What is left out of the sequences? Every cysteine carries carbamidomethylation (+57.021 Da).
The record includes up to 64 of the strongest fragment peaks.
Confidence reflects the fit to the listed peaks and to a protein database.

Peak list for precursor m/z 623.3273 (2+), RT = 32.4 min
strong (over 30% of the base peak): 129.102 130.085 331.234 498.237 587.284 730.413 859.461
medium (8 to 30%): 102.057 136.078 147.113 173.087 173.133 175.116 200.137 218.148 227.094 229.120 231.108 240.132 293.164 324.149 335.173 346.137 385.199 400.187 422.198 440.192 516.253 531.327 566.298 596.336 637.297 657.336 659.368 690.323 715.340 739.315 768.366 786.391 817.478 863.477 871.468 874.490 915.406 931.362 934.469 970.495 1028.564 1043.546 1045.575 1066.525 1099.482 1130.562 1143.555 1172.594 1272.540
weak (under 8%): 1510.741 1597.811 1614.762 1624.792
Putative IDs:
1. [Gln->pyro-Glu]-QFKEAQAELAK: 99%
Modifications: cyclisation to pyroglutamate on the N-terminus
Calculated mass: 1244.6401 Da
Error: -0.0 ppm
Cleavages seen: 8 of 10
Stretches of unproven order: Q1-K3
Ions assigned: 147.11 = y1; 218.15 = y2; 331.23 = y3; 659.37 = y6; 730.41 = y7; 859.46 = y8; 516.25 = b4; 587.28 = b5; 715.34 = b6; 786.39 = b7; 915.41 = b8; 129.10 = y1-H2O; 130.09 = y1-NH3; 498.24 = b4-H2O; 768.37 = b7-H2O

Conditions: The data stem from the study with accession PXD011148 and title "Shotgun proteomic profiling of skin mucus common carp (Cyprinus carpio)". Sampled organism(s): Cyprinus carpio. Conditions of this sample: material: skin mucus; treatment: Ichthyophthirius multifiliis exposure by cohabitation; time: 9 days post-exposure; group: exposed 9 days. The digestion used trypsin. The mass spectrometer used for acquisition was TripleTOF 5600.